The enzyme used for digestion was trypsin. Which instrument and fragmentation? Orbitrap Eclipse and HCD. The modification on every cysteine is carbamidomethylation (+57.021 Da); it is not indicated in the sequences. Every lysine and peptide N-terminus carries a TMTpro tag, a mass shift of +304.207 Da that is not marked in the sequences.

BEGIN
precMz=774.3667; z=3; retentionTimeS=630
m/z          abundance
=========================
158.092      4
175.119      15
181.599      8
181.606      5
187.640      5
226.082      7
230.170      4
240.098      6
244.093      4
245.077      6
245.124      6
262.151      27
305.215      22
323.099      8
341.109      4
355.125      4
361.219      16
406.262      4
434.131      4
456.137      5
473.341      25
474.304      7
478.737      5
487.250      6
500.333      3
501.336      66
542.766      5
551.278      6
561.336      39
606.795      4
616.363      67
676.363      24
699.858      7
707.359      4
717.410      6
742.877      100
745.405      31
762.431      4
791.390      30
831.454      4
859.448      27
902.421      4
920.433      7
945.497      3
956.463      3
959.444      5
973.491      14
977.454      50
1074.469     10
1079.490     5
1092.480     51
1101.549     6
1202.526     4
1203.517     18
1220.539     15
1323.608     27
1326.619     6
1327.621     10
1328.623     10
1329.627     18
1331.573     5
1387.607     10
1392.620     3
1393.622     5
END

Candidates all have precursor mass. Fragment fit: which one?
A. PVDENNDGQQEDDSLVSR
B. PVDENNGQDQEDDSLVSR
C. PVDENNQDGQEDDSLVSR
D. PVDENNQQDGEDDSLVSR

D. Count of matched b and y ions: 13 for A, 13 for B, 15 for C and 17 for D.

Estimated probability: 99%
Labelled peaks:
y1 175.119
y2 262.151
y3 361.219
y4 474.304
y5 561.336
y6 676.363
y7 791.390
y8 920.433
y9 977.454
y10 1092.480
y11 1220.539
b2 501.336
b3 616.363
b4 745.405
b5 859.448
b6 973.491
b7 1101.549
y1-17 158.092
y2-17 245.124
y8-18 902.421
y9-18 959.444
y10-18 1074.469
y11-18 1202.526
y11-17 1203.517
y12-17 1331.573
b6-17 956.463
b9-18 1326.619
b9-17 1327.621
a2 473.341
a4 717.410
a5 831.454
a6 945.497
int EN-18 226.082
int EN 244.093
int DE 245.077
tag ion 305.215
b9-17+i 1328.623